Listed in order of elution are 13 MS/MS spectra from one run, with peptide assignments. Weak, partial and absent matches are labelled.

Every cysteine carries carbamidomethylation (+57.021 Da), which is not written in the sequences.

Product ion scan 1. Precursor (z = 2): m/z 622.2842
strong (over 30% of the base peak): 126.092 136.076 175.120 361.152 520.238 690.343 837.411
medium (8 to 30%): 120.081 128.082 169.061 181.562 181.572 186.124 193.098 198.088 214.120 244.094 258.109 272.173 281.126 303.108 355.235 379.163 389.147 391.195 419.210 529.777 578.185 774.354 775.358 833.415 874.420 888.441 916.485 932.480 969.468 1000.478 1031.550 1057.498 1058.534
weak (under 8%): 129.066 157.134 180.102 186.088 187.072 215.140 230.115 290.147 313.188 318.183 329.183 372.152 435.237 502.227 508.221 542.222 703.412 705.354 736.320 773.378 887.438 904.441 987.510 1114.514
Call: EGGYFK(+42.01)ETDR
Reliability: 0.99
Formula: C54H78N14O20
Bond coverage: 9 of 9
From protein: Uncharacterized protein YML079W (YML079W, Q03629)
Position in protein: 44-53
Taxon: Saccharomyces cerevisiae
Peak labels: 120.081: imm F; 126.092: imm K(ac)-17; 136.076: imm Y; 169.061: b2-18; 175.120: y1; 187.072: b2; 244.094: b3; 290.147: y2; 318.183: internal-FK(+42.01); 389.147: b4-18; 391.195: y3; 419.210: y6^2+; 502.227: y4-18; 520.238: y4; 690.343: y5; 837.411: y6; 1000.478: y7; 1057.498: y8; 1114.514: y9

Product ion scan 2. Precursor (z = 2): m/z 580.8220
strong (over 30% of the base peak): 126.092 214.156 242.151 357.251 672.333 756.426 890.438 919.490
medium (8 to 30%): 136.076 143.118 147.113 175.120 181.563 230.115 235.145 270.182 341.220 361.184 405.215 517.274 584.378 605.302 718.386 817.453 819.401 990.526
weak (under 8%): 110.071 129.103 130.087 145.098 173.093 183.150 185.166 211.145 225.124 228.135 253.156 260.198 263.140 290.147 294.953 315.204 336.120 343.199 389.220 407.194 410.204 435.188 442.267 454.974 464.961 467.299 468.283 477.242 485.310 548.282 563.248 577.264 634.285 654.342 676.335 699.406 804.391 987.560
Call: K(+42.01)AYGDVQPLK
Reliability: 0.99
Formula: C53H85N13O16
Bond coverage: 9 of 9
From protein: Adenosylhomocysteinase (SAH1, P39954)
Position in protein: 38-47
Taxon: Saccharomyces cerevisiae
Peak labels: 126.092: imm K(ac)-17; 129.103: y1-18; 130.087: y1-17; 136.076: imm Y; 143.118: a1; 147.113: y1; 183.150: internal-PL-28; 211.145: internal-PL; 214.156: a2; 225.124: b2-17; 228.135: internal-VQ; 242.151: b2; 260.198: y2; 336.120: internal-YGD; 357.251: y3; 405.215: b3; 435.188: internal-YGDV; 467.299: y4-18; 468.283: y4-17; 485.310: y4; 577.264: b5; 584.378: y5; 676.335: b6; 699.406: y6; 756.426: y7; 804.391: b7; 919.490: y8; 990.526: y9

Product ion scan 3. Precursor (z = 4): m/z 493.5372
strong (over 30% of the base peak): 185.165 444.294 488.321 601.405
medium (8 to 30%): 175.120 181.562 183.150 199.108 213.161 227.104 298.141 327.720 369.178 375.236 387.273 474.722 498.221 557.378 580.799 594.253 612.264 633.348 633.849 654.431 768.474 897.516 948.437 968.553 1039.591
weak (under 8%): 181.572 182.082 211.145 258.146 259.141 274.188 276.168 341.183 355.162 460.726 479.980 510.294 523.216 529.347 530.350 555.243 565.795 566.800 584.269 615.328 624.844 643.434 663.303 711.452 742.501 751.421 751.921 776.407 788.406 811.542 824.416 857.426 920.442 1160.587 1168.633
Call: LVSK(+42.01)YRPNCPIILVTR
Reliability: 0.98
Formula: C89H151N25O23S
Bond coverage: 8 of 15
From protein: Pyruvate kinase 1 (CDC19, P00549)
Position in protein: 410-425
Taxon: Saccharomyces cerevisiae
Peak labels: 175.120: y1; 185.165: a2; 213.161: b2; 259.141: y2-17; 276.168: y2; 375.236: y3; 488.321: y4; 580.799: b9^2+; 601.405: y5; 751.421: y12^2+; 751.921: y12^2+ M+1; 811.542: y7; 1160.587: b9

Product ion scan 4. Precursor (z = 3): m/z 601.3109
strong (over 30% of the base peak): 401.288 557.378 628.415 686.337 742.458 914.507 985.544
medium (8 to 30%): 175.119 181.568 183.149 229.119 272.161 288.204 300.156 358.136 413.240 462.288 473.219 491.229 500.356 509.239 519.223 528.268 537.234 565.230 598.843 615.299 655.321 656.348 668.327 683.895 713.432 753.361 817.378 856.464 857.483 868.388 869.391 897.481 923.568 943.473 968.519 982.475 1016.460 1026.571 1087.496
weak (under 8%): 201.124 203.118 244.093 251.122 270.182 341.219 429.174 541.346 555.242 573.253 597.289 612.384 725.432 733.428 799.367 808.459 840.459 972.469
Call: K(+42.01)ELDSAMAGDNAGVLLR
Reliability: 0.85
Other possibilities: (+42.01)-KELDSAMAGDNAGVLLR (prob. 0.15)
Localization is not certain.
Formula: C75H128N22O27S
Bond coverage: 15 of 16
From protein: Elongation factor Tu, mitochondrial (TUF1, P02992)
Position in protein: 303-319
Taxon: Saccharomyces cerevisiae
Peak labels for the leading candidate: 175.119: y1; 201.124: internal-LD-28; 229.119: internal-LD; 244.093: internal-AGD; 270.182: internal-GVL; 272.161: a2; 288.204: y2; 300.156: b2; 341.219: internal-AGVL; 358.136: internal-AGDN; 401.288: y3; 413.240: b3; 473.219: b9^2+; 500.356: y4; 528.268: b4; 557.378: y5; 597.289: b5-18; 615.299: b5; 628.415: y6; 668.327: b6-18; 686.337: b6; 725.432: y7-17; 742.458: y7; 799.367: b7-18; 817.378: b7; 840.459: y8-17; 857.483: y8; 897.481: y9-17; 914.507: y9; 968.519: y10-17; 985.544: y10

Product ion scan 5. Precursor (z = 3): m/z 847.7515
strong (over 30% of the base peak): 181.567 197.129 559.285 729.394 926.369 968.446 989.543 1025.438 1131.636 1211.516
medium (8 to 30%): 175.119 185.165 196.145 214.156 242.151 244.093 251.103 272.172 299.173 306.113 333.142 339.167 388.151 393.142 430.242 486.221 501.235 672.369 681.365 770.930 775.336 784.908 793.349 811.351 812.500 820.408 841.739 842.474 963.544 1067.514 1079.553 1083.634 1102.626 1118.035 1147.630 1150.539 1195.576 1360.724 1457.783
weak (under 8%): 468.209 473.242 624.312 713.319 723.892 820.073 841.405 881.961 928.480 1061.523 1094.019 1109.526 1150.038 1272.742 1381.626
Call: DYNSFNTLEPPAIFQQGHK(+42.01)HR
Reliability: 0.90
Formula: C114H165N33O34
Bond coverage: 5 of 20
From protein: Protein SSD1 (SSD1, P24276)
Position in protein: 297-317
Taxon: Saccharomyces cerevisiae
Peak labels: 175.119: y1; 251.103: a2; 393.142: b3; 729.394: y12^2+; 784.908: y13-18^2+; 841.739: prec-18^3+; 1079.553: y8; 1360.724: y11; 1457.783: y12

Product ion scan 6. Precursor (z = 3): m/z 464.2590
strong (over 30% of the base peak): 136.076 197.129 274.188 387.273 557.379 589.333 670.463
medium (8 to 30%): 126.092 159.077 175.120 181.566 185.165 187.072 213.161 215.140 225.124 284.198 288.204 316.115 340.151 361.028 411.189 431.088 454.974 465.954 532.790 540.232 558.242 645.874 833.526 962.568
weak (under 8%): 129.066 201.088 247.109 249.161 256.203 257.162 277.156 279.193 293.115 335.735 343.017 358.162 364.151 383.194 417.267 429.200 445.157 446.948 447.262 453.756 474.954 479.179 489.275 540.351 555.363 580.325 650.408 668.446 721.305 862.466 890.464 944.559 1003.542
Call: EIDAEYLK(+42.01)IVR
Reliability: 0.99
Formula: C63H103N15O20
Bond coverage: 8 of 10
From protein: Actin-binding protein (ABP1, P15891)
Position in protein: 14-24
Taxon: Saccharomyces cerevisiae
Peak labels: 126.092: imm K(ac)-17; 136.076: imm Y; 159.077: internal-DA-28; 175.120: y1; 185.165: internal-IV-28; 187.072: internal-DA; 201.088: internal-AE; 213.161: internal-IV; 215.140: a2; 225.124: b2-18; 249.161: internal-YL-28; 256.203: internal-LK(+42.01)-28; 257.162: y2-17; 274.188: y2; 277.156: internal-YL; 279.193: y4^2+; 284.198: internal-LK(+42.01); 293.115: internal-EY; 316.115: internal-DAE; 335.735: y5^2+; 340.151: b3-18; 358.162: b3; 364.151: internal-AEY; 387.273: y3; 411.189: b4-18; 417.267: y6^2+; 429.200: b4; 447.262: internal-YLK(+42.01); 479.179: internal-DAEY; 540.232: b5-18; 540.351: y4-17; 557.379: y4; 558.242: b5; 670.463: y5; 721.305: b6; 833.526: y6; 944.559: y7-18; 962.568: y7

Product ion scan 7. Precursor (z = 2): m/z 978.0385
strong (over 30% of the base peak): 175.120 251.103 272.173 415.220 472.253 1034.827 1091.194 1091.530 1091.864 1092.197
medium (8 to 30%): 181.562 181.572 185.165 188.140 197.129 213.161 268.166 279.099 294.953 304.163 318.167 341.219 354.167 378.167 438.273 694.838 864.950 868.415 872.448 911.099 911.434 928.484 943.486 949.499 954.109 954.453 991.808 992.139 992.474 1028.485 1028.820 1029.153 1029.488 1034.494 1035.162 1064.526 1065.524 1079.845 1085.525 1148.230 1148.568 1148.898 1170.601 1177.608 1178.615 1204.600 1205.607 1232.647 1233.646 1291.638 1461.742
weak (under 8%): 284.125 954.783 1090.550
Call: LLPGLK(+42.01)SNFATIADPEAR
Reliability: 0.90
Formula: C88H143N23O27
Bond coverage: 9 of 17
From protein: Elongation factor 3A (YEF3, P16521)
Position in protein: 290-307
Taxon: Saccharomyces cerevisiae
Peak labels: 175.120: y1; 472.253: y4; 864.950: y16^2+; 872.448: y8; 943.486: y9; 1090.550: y10; 1204.600: y11; 1205.607: y11 M+1; 1291.638: y12; 1461.742: y13

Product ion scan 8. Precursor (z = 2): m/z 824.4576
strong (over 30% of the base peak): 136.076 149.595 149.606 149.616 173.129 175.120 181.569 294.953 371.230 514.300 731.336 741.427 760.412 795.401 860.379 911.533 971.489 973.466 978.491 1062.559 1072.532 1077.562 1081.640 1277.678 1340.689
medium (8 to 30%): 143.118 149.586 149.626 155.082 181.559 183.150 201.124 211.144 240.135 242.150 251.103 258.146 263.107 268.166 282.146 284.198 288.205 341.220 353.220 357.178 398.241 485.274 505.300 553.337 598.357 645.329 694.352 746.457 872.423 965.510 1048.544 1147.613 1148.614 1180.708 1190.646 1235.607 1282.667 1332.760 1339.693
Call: TVK(+42.01)SLVDNMITGVTK
Reliability: 0.90
Formula: C71H126N18O24S
Bond coverage: 6 of 14
Peak labels: 143.118: imm K(ac); 173.129: a2; 201.124: b2; 353.220: b3-18; 371.230: b3; 505.300: y5; 553.337: b5-18; 978.491: y9; 1077.562: y10; 1190.646: y11; 1277.678: y12

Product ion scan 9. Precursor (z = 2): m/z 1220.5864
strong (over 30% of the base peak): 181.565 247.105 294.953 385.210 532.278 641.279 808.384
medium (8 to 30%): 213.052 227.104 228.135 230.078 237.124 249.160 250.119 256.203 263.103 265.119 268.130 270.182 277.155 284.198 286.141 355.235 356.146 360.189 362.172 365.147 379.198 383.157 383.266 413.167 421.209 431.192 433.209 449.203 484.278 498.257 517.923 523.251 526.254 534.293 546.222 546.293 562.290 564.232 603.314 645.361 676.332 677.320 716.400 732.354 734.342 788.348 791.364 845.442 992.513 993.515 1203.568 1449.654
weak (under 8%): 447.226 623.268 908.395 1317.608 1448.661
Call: FDVK(+42.01)IAEFPEEGIDPSTYLNN
Reliability: 0.99
Formula: C111H162N24O38
Bond coverage: 11 of 20
From protein: ATP-dependent RNA helicase SUB2 (SUB2, Q07478)
Position in protein: 426-446
Taxon: Saccharomyces cerevisiae
Peak labels: 230.078: y2-17; 247.105: y2; 263.103: b2; 286.141: internal-GID; 355.235: internal-K(+42.01)IA; 356.146: internal-PEE; 360.189: y3; 362.172: b3; 383.266: internal-VK(+42.01)I; 385.210: internal-DVK(+42.01); 413.167: internal-PEEG; 449.203: internal-PSTY; 484.278: internal-K(+42.01)IAE; 523.251: y4; 526.254: internal-PEEGI; 532.278: b4; 562.290: internal-PSTYL; 641.279: internal-PEEGID; 645.361: b5; 676.332: internal-PSTYLN; 716.400: b6; 791.364: y7-17; 808.384: y7; 845.442: b7; 992.513: b8; 1448.661: y13; 1449.654: y13 M+1

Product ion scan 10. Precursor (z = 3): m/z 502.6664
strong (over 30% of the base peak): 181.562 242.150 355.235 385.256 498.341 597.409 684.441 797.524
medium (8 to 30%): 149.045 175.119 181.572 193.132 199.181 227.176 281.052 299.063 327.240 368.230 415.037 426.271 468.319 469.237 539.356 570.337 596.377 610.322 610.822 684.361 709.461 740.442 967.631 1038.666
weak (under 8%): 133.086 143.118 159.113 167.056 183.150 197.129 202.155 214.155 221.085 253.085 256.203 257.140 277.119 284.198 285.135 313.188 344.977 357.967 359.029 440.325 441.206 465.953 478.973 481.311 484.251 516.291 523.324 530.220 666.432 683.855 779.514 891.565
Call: AGIIIAK(+42.01)LSVIPIR
Reliability: 0.99
Formula: C71H128N18O17
Bond coverage: 10 of 13
From protein: Small ribosomal subunit protein uS5 (RPS2, P25443)
Position in protein: 127-140
Taxon: Saccharomyces cerevisiae
Peak labels: 143.118: imm K(ac); 175.119: y1; 193.132: y3^2+; 199.181: internal-II-28; 214.155: a3; 227.176: internal-II; 242.150: b3; 256.203: internal-K(+42.01)L-28; 284.198: internal-K(+42.01)L; 327.240: a4; 355.235: b4; 368.230: y3-17; 385.256: y3; 440.325: a5; 468.319: b5; 481.311: y4-17; 498.341: y4; 539.356: b6; 597.409: y5; 666.432: b13^2+; 684.441: y6; 709.461: b7; 779.514: y7-18; 797.524: y7; 891.565: b9-18; 967.631: y8; 1038.666: y9

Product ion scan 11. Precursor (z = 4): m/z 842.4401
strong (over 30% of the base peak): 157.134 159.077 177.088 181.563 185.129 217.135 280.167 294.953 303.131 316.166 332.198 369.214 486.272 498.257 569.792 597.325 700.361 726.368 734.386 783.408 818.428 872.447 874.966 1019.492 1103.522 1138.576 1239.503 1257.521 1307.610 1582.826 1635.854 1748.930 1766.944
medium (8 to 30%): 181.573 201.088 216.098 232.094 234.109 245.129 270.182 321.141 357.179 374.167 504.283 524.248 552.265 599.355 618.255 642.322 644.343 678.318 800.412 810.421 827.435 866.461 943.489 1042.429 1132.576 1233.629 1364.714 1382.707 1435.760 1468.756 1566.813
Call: AIFATINNIIHSGDVSIPSLAEVEGK(+42.01)NAAASGSA
Reliability: 0.90
Formula: C146H236N40O51
Bond coverage: 9 of 33
From protein: 2-isopropylmalate synthase (LEU4, P06208)
Position in protein: 586-619
Taxon: Saccharomyces cerevisiae
Peak labels: 157.134: a2; 159.077: y2-18; 177.088: y2; 185.129: b2; 216.098: y3-18; 232.094: internal-SGS; 234.109: y3; 303.131: y4-18; 321.141: y4; 332.198: b3; 357.179: internal-EGK(+42.01); 369.214: internal-PSLA; 374.167: y5-18; 486.272: b5-18; 498.257: internal-PSLAE; 504.283: b5; 597.325: internal-PSLAEV; 599.355: b6-18; 734.386: b14^2+; 818.428: b16-18^2+; 827.435: b16^2+; 874.966: b17-18^2+; 1635.854: b16-18; 1748.930: b17-18; 1766.944: b17

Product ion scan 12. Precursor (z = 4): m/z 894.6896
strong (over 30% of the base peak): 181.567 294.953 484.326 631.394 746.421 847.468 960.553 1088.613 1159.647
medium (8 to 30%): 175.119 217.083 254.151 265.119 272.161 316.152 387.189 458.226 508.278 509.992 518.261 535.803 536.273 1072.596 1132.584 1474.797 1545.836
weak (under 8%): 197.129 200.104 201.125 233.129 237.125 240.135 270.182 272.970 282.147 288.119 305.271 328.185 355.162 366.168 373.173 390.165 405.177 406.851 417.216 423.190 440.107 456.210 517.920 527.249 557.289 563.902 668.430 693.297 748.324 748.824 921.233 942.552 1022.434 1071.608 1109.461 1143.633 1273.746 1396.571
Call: GITYTPYESSGACK(+42.01)SASEVASDLAQLTDFPVIR
Reliability: 0.90
Formula: C156H243N39O55S
Bond coverage: 12 of 32
From protein: Probable family 17 glucosidase SCW4 (SCW4, P53334)
Position in protein: 135-167
Taxon: Saccharomyces cerevisiae
Peak labels: 175.119: y1; 197.129: internal-PV; 200.104: internal-AQ; 217.083: internal-ES; 237.125: internal-TY-28; 254.151: b3-18; 265.119: internal-TY; 272.161: b3; 288.119: internal-ASE; 316.152: internal-SEV; 366.168: internal-TYT; 373.173: internal-VASD; 387.189: internal-ASEV; 390.165: internal-PYE; 417.216: b4-18; 458.226: internal-QLTD; 484.326: y4; 508.278: a5; 518.261: b5-18; 535.803: y9-18^2+; 536.273: b5; 631.394: y5; 746.421: y6; 847.468: y7; 942.552: y8-18; 960.553: y8; 1088.613: y9; 1159.647: y10; 1474.797: y13; 1545.836: y14

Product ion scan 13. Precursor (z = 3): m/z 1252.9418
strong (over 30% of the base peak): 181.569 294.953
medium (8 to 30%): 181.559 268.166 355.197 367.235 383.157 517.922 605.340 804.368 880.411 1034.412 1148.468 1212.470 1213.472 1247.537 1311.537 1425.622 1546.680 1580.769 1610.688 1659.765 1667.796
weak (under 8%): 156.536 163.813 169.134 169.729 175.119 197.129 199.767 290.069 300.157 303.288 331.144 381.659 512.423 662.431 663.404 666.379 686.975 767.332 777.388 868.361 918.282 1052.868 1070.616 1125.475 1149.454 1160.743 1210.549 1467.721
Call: GHTEAGVDLCK(+42.01)LSGLSPVAVIGELVNDDEQGTMM(+15.99)R
Reliability: 0.45
Other possibilities: GHTEAGVDLCK(+42.01)LSGLSPVAVIGELVNDDEQGTM(+15.99)MR (prob. 0.45)
Localization is not certain.
From protein: 3,4-dihydroxy-2-butanone 4-phosphate synthase (RIB3, Q99258)
Position in protein: 147-181
Taxon: Saccharomyces cerevisiae
Peak labels for the leading candidate: 175.119: y1; 767.332: b8; 804.368: y7-64; 868.361: y7; 880.411: b9; 1148.468: y10-64; 1210.549: b11; 1212.470: y10; 1213.472: y10 M+1; 1247.537: y11-64; 1311.537: y11; 1546.680: y14-64; 1580.769: b15; 1610.688: y14; 1659.765: y15-64; 1667.796: b16

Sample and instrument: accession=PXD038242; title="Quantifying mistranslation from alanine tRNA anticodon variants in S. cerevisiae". organism=Saccharomyces cerevisiae. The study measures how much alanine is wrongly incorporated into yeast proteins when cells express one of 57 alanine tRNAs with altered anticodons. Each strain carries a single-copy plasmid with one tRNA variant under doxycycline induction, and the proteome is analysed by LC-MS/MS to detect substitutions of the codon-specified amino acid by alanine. The sample: material: cells; medium: medium lacking leucine and uracil. Cleaved with trypsin. Setup: Orbitrap Eclipse, HCD.